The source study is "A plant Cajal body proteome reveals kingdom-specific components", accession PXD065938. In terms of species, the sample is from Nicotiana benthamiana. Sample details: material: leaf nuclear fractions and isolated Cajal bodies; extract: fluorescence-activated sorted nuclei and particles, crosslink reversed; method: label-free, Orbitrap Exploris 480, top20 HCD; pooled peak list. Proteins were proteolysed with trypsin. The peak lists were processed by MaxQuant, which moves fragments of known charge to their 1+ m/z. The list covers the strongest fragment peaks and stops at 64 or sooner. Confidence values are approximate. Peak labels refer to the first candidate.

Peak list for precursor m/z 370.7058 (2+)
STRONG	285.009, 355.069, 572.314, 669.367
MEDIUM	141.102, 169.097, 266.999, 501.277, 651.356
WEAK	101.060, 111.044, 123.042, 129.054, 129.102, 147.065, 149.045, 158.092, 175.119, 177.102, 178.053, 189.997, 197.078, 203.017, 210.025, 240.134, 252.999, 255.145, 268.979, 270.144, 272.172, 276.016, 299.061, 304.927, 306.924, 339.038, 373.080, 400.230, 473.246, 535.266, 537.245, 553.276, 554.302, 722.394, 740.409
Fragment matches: 141.102 = a2 | 158.092 = y1-NH3 | 169.097 = b2 | 175.119 = y1 | 240.134 = b3 | 501.277 = y4 | 554.302 = y5-H2O | 572.314 = y5 | 651.356 = y6-H2O | 669.367 = y6 | 740.409 = precursor
Sequences that fit: {"APAPQTR": "45%", "another sequence or form": "55%"}
Measured neutral mass: 739.397 Da